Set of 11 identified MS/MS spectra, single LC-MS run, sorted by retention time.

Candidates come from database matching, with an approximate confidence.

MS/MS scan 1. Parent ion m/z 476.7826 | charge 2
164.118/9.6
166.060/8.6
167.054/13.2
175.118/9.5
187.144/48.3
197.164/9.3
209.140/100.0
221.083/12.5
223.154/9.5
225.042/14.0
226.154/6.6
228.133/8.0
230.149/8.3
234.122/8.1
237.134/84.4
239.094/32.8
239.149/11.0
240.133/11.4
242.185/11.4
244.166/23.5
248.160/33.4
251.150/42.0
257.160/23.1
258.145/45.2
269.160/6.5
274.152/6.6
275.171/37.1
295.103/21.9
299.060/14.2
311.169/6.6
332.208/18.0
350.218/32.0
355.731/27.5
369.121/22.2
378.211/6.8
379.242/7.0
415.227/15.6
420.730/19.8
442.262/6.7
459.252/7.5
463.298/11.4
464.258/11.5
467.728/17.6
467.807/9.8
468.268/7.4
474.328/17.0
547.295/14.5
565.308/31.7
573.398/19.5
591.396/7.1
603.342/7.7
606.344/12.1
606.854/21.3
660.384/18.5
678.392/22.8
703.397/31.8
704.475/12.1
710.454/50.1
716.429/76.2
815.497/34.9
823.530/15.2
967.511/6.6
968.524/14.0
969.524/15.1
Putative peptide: HVLNTLQK (99%)
Mass error: +0.5 ppm | Precursor neutral mass: 951.551 Da
Fragment ions:
a2+: 209.14
b2+: 237.13
y6+: 716.43
y2-NH3+: 258.15
y2+: 275.17
y7+: 815.50
b3+: 350.22
b5+: 565.31
y2-H2O+: 257.16
b6+: 678.39
b6-H2O+: 660.38
b3-H2O+: 332.21
b5-H2O+: 547.30
b4+: 464.26
internal-LN: 228.13
y5+: 603.34
precursor-NH3++: 468.27
internal-LNTL: 442.26
b5-H2O++: 274.15

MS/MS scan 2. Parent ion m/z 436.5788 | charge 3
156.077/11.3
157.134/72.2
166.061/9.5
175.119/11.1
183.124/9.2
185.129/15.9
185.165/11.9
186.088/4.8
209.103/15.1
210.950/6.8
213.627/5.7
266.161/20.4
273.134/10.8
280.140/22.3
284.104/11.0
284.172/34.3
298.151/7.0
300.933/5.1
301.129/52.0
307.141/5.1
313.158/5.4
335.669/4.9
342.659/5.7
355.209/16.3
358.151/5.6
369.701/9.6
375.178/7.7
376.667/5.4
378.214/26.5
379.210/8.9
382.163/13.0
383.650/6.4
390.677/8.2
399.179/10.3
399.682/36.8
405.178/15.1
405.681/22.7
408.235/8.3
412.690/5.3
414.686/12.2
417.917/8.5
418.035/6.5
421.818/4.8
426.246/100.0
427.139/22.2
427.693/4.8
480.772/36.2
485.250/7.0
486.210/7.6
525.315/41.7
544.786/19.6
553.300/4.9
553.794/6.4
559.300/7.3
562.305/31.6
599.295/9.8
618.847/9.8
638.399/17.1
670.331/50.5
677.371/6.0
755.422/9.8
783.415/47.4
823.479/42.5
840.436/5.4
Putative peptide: ALYHGQLVAAHK (99%)
Mass error: -0.0 ppm | Precursor neutral mass: 1306.715 Da
Fragment ions:
y4+: 426.25
a2+: 157.13
internal-YH: 301.13
b6+: 670.33
b7+: 783.42
y8+: 823.48
y5+: 525.32
y9++: 480.77
y2+: 284.17
y10++: 562.31
internal-AAH: 280.14
y2-H2O+: 266.16
y6+: 638.40
y3+: 355.21
b2+: 185.13
internal-AH: 209.10
internal-YH-CO: 273.13
y11++: 618.85
a7+: 755.42
internal-VAAH: 379.21
y4-H2O+: 408.24
internal-YHGQ: 486.21
b4+: 485.25
y10-NH3++: 553.79
y4++: 213.63
internal-YHG: 358.15
b6++: 335.67
internal-GQ: 186.09

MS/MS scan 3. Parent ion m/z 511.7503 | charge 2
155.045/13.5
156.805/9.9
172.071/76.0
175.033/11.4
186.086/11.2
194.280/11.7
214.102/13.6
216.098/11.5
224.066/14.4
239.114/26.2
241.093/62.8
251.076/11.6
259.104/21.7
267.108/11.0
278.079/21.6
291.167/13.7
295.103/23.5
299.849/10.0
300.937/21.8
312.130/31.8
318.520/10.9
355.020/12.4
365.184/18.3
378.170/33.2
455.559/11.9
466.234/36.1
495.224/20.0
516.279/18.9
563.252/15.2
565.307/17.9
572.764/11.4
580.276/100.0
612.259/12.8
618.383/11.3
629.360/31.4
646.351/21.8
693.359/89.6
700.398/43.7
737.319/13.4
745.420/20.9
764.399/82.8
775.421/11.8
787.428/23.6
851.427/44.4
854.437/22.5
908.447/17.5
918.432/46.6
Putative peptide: NGSALNTM(+15.99)AK (99%)
Mass error: -0.2 ppm | Precursor neutral mass: 1021.486 Da
Fragment ions:
y5+: 580.28
y6+: 693.36
y7+: 764.40
b2+: 172.07
b3-H2O+: 241.09
y8+: 851.43
y7-CH4SO+: 700.40
y4+: 466.23
b4-H2O+: 312.13
y6-CH4SO+: 629.36
y8-CH4SO+: 787.43
b3+: 259.10
y5-CH4SO+: 516.28
y3+: 365.18
y9+: 908.45
y5-NH3+: 563.25
b2-NH3+: 155.05
internal-NT: 216.10

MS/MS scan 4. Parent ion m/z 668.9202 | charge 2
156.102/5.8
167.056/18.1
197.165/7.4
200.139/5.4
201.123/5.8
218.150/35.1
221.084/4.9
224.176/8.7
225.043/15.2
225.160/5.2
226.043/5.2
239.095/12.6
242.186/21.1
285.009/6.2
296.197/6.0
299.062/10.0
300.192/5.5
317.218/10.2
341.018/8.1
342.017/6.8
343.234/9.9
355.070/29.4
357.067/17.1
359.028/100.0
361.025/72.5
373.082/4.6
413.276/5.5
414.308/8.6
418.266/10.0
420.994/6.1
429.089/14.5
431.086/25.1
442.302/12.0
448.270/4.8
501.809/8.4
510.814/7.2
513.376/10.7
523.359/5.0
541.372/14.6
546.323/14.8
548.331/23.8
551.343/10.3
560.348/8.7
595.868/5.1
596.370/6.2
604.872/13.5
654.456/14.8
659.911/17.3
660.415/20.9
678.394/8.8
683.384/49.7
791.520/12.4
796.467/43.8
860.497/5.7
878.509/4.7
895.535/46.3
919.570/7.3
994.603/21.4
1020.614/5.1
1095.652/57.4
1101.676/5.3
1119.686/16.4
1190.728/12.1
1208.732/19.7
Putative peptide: KLTVVLHQTVAK (99%)
Mass error: +1.5 ppm | Precursor neutral mass: 1335.826 Da
Fragment ions:
y10+: 1095.65
y6+: 683.38
y8+: 895.54
y7+: 796.47
y2+: 218.15
y10++: 548.33
y9+: 994.60
b2+: 242.19
precursor-H2O++ iso1: 660.42
y11+: 1208.73
precursor-H2O++: 659.91
b10+: 1119.69
y5+: 546.32
b6+: 654.46
b5+: 541.37
y11++: 604.87
b7+: 791.52
b11+: 1190.73
b4+: 442.30
a5+: 513.38
b10-H2O++: 551.34
y3+: 317.22
y4+: 418.27
b3+: 343.23
b10++: 560.35
b2-H2O+: 224.18
a4+: 414.31
b9-H2O++: 501.81
b8+: 919.57
b9++: 510.81
b11++ iso1: 596.37
y2-NH3+: 201.12
internal-LTVV: 413.28
y3-NH3+: 300.19
y2-H2O+: 200.14
b10-H2O+: 1101.68
b2-NH3+: 225.16
b11++: 595.87
b9+: 1020.61
b5-H2O+: 523.36
y8++: 448.27
y8-NH3+: 878.51

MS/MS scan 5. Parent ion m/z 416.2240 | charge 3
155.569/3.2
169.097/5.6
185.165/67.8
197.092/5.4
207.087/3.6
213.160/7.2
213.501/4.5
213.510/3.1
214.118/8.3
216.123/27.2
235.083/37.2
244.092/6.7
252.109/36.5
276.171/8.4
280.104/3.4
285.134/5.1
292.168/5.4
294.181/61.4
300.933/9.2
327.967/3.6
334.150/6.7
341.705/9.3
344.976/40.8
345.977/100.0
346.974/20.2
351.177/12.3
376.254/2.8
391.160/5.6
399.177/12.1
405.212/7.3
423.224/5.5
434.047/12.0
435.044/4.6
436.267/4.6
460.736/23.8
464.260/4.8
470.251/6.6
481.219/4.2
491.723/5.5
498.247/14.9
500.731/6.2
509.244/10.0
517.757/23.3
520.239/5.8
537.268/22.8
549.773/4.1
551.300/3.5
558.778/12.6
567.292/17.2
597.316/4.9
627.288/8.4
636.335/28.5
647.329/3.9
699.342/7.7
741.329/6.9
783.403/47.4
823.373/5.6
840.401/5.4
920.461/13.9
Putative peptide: LVNHFVNEFK (99%)
Mass error: -0.3 ppm | Precursor neutral mass: 1245.650 Da
Fragment ions:
a2+: 185.17
y2+: 294.18
y6+: 783.40
internal-NH: 252.11
y5+: 636.34
y7++: 460.74
y8++: 517.76
y4+: 537.27
y9++: 567.29
internal-VNHF: 498.25
y7+: 920.46
y9-NH3++: 558.78
internal-VNH: 351.18
internal-NHF: 399.18
y8-NH3++: 509.24
y2-H2O+: 276.17
internal-VN: 214.12
y3-H2O+: 405.21
b2+: 213.16
internal-NE: 244.09
y4-NH3+: 520.24
internal-NEF: 391.16
y3+: 423.22
internal-HF: 285.13
b4+: 464.26
a4+: 436.27

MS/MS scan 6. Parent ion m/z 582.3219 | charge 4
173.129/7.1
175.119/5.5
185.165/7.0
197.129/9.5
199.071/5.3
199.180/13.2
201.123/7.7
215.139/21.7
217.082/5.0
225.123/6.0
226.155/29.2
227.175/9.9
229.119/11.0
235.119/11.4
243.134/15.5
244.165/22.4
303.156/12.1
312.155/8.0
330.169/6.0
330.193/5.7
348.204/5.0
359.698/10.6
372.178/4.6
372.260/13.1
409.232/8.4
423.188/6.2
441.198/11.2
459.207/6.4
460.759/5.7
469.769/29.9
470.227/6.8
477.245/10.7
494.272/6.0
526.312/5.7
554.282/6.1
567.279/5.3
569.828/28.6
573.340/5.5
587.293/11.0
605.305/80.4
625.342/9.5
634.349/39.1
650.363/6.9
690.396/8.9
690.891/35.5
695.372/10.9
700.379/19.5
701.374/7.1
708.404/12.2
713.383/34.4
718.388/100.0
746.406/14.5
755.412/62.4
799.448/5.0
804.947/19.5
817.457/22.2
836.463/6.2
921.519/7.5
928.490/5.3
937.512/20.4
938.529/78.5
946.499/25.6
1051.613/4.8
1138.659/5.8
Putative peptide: HPIEQLVEIESIPKPEDKPK (99%)
Mass error: +0.2 ppm | Precursor neutral mass: 2325.258 Da
Fragment ions:
b6+: 718.39
b5+: 605.31
y8+: 938.53
y13++: 755.41
y11++: 634.35
y12++: 690.89
y6+: 713.38
y8++: 469.77
y2-H2O+: 226.16
y10++: 569.83
b8+: 946.50
y2+: 244.17
b7+: 817.46
internal-IE-CO: 215.14
b6-H2O+: 700.38
y14++: 804.95
internal-IE: 243.13
y13-H2O++: 746.41
y3+: 372.26
b5++: 303.16
b2+: 235.12
internal-VE: 229.12
b5-H2O+: 587.29
y6-H2O+: 695.37
b4+: 477.25
b6++: 359.70
y11-H2O++: 625.34
a6+: 690.40
b7++: 409.23
internal-IES-H2O: 312.16
internal-SI: 201.12
internal-SI-CO: 173.13
internal-KPED: 470.23
internal-EIES: 459.21
internal-IES: 330.17
internal-IE-H2O: 225.12
b3-H2O+: 330.19
y9++: 526.31
y8-H2O++: 460.76
internal-ES-H2O: 199.07
internal-PKPED: 567.28
b8-H2O+: 928.49
b3+: 348.20
internal-ES: 217.08
b7-H2O+: 799.45
y9+: 1051.61
internal-EIE: 372.18

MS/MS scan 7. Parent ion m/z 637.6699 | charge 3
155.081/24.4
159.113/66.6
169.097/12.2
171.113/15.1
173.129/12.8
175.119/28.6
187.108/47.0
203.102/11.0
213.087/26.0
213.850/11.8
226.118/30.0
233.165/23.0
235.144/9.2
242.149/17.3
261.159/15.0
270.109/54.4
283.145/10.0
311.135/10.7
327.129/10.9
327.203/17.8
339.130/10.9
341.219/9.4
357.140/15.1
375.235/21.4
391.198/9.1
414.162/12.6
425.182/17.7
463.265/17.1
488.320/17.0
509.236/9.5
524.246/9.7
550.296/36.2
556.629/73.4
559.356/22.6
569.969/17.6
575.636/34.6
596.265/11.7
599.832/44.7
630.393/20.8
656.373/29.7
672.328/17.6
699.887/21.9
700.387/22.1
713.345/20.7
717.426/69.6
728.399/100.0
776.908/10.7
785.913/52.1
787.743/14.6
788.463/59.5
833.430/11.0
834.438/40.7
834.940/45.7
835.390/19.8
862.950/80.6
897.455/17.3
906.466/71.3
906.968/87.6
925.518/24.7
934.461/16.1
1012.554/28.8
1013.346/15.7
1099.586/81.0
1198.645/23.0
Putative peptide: VSGPDGSLVSSHASAAISLR (99%)
Mass error: +1.1 ppm | Precursor neutral mass: 1909.988 Da
Fragment ions:
y15++: 728.40
y19++ iso1: 906.97
y11+: 1099.59
y18++: 862.95
y17+++: 556.63
y19++: 906.47
y7+: 717.43
a2+: 159.11
y8+: 788.46
internal-GPD: 270.11
y16++: 785.91
b2+: 187.11
y17++ iso1: 834.94
y12++: 599.83
y17++: 834.44
y11++: 550.30
y18+++: 575.64
b3-H2O+: 226.12
y13++: 656.37
y10+: 1012.55
y1+: 175.12
internal-PD: 213.09
y9+: 925.52
internal-GP: 155.08
y12+: 1198.65
y5+: 559.36
y14++ iso1: 700.39
y14++: 699.89
y3+: 375.24
y6+: 630.39
b8+: 713.35
y19-H2O++: 897.46
y9++: 463.27
y4+: 488.32
internal-SGPD: 357.14
b2-H2O+: 169.10
internal-GPDG: 327.13
y16-H2O++: 776.91

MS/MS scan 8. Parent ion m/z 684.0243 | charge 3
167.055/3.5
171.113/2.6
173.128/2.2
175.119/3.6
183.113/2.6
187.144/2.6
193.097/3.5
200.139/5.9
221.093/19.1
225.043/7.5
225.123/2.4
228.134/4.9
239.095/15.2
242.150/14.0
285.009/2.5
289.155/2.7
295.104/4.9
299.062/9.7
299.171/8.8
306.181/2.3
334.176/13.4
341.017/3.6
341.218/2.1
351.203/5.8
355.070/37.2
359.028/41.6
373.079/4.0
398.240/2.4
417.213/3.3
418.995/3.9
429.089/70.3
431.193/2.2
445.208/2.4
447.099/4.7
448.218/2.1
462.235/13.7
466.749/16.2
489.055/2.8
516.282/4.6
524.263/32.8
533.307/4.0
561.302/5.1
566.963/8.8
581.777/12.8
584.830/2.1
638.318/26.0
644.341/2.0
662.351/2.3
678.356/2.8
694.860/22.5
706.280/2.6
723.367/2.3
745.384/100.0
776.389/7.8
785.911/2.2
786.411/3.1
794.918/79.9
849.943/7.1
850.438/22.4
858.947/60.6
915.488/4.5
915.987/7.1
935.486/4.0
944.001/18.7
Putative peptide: YGIQVTILDDRPSSTATGR (99%)
Mass error: +1.0 ppm | Precursor neutral mass: 2049.051 Da
Fragment ions:
y14++: 745.38
y15++: 794.92
y16++: 858.95
y10++: 524.26
y12++: 638.32
y13++: 694.86
b16-H2O++: 850.44
b2+: 221.09
y18++: 944.00
y9++: 466.75
internal-IQ: 242.15
b4+: 462.24
b3+: 334.18
y11++: 581.78
internal-GIQ: 299.17
y8+: 776.39
y16-H2O++: 849.94
y17++ iso1: 915.99
internal-QV-CO: 200.14
b5+: 561.30
internal-QV: 228.13
y17++: 915.49
y18-NH3++: 935.49
a5+: 533.31
y1+: 175.12
a2+: 193.10
y15-NH3++: 786.41
internal-GI: 171.11
internal-GIQV: 398.24
b4-NH3+: 445.21
b6+: 662.35
a3+: 306.18
y15-H2O++: 785.91
internal-IQV: 341.22
b6-H2O+: 644.34

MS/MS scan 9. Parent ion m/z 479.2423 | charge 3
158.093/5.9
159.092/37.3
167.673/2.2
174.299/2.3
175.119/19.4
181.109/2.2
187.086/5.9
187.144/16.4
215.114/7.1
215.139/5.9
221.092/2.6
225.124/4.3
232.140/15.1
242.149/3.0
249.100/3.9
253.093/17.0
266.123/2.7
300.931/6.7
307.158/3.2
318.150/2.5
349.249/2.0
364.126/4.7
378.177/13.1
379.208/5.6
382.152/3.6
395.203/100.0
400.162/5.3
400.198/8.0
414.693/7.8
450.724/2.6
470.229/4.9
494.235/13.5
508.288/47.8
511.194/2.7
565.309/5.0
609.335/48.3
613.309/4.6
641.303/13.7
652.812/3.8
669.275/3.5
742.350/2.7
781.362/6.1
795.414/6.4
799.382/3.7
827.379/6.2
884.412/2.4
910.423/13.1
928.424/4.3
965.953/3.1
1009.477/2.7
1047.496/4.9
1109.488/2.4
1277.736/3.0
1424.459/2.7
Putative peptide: IQHDFWTIYGR (99%)
Mass error: +0.4 ppm | Precursor neutral mass: 1434.705 Da
Fragment ions:
y3+: 395.20
y5+: 609.34
y4+: 508.29
Imm-W: 159.09
y1+: 175.12
internal-HD: 253.09
internal-TI-CO: 187.14
y2+: 232.14
b5+: 641.30
b4+: 494.24
y3-NH3+: 378.18
b7-H2O+: 910.42
y2-NH3+: 215.11
y6+: 795.41
b6+: 827.38
internal-TI: 215.14
y1-NH3+: 158.09
b3+: 379.21
internal-HDF: 400.16
a5+: 613.31
b7+: 928.42
b2-NH3+: 225.12
y10-H2O++: 652.81
a6+: 799.38
b2+: 242.15
internal-QH: 266.12
internal-YG: 221.09

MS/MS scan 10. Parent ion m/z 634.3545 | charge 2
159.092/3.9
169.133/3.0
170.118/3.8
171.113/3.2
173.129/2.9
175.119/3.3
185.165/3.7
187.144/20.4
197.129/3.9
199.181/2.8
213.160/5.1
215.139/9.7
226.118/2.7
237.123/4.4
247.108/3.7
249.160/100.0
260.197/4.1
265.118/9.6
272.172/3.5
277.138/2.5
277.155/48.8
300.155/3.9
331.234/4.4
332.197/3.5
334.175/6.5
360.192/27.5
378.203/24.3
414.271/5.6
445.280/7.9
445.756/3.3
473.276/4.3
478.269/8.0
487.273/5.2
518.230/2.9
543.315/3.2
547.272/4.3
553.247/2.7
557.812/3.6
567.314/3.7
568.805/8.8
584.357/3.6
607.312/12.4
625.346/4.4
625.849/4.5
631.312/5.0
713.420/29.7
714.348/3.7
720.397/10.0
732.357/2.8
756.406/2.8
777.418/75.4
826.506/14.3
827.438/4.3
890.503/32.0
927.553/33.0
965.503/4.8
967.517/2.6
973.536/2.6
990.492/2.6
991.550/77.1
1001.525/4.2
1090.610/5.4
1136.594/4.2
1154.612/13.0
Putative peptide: IYTLGLEM(+15.99)ALK (99%)
Mass error: +4.0 ppm | Precursor neutral mass: 1266.694 Da
Fragment ions:
a2+: 249.16
y9+: 991.55
y7+: 777.42
b2+: 277.16
y9-CH4SO+: 927.55
y8+: 890.50
y7-CH4SO+: 713.42
b3-H2O+: 360.19
b3+: 378.20
internal-TL-CO: 187.14
y8-CH4SO+: 826.51
y10+: 1154.61
y5+: 607.31
y6+: 720.40
internal-TL: 215.14
internal-YT: 265.12
y10-H2O++: 568.81
y4+: 478.27
y4-CH4SO+: 414.27
y10-CH4SO+: 1090.61
y9-H2O++: 487.27
precursor-H2O++ iso1: 625.85
y3+: 331.23
precursor-H2O++: 625.35
internal-YT-CO: 237.12
b4-H2O+: 473.28
y10-H2O+: 1136.59
y2+: 260.20
internal-TL-H2O: 197.13
internal-GLE: 300.16
internal-YT-H2O: 247.11
y8++: 445.76
y5-CH4SO+: 543.32
internal-LG: 171.11
y9-H2O+: 973.54
b9-H2O+: 990.49

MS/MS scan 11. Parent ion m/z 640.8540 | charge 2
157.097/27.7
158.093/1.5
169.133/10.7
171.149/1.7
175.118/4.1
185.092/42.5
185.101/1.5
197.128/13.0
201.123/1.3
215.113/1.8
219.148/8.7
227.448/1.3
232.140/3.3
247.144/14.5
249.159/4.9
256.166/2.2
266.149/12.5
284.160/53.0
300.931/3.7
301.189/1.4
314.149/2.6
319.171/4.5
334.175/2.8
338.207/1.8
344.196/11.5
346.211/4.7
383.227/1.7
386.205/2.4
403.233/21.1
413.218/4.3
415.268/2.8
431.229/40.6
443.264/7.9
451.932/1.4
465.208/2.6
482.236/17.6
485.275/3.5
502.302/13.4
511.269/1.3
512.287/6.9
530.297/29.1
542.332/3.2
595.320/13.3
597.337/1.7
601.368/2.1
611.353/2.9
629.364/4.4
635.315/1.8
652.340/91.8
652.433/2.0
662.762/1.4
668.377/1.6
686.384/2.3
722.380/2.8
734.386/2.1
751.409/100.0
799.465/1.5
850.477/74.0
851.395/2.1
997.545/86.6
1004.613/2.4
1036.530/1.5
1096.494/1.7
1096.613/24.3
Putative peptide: SPVFVVGIYSGR (99%)
Mass error: +0.8 ppm | Precursor neutral mass: 1279.693 Da
Fragment ions:
y7+: 751.41
y6+: 652.34
y9+: 997.55
y8+: 850.48
b3+: 284.16
b2+: 185.09
b4+: 431.23
b5+: 530.30
a2+: 157.10
y10+: 1096.61
a4+: 403.23
y4+: 482.24
internal-VF: 247.14
a5+: 502.30
y5+: 595.32
internal-PV: 197.13
b3-H2O+: 266.15
internal-PVF: 344.20
internal-PV-CO: 169.13
internal-VF-CO: 219.15
internal-PVFV: 443.26
b5-H2O+: 512.29
internal-VFV: 346.21
y3+: 319.17
b6+: 629.36
b4-H2O+: 413.22
y1+: 175.12
y2+: 232.14
internal-PVFVV: 542.33
b6-H2O+: 611.35
internal-GIY: 334.18
y4-NH3+: 465.21
b7+: 686.38
a3+: 256.17
a6+: 601.37
y7-NH3+: 734.39
y2-NH3+: 215.11
y6-NH3+: 635.32
y11++: 597.34
b7-H2O+: 668.38
y1-NH3+: 158.09
b8+: 799.47

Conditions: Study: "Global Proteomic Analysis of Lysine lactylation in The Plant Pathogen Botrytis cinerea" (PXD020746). Mycelia grown in YEPD, lysed in urea buffer, TCA/acetone precipitated, trypsin digested, high-pH reverse-phase fractionated, anti-lactyllysine immunoaffinity enriched; nanoLC C18 reversed-phase, Q Exactive Orbitrap data-dependent MS/MS. The sample: organism: Botrytis cinerea; strain: B05.10; material: mycelium; genotype: wild type; medium: YEPD; extract: anti-lactyllysine enriched tryptic peptides. Digestion enzyme: trypsin. Note that the data were acquired on Q Exactive HF with HCD fragmentation.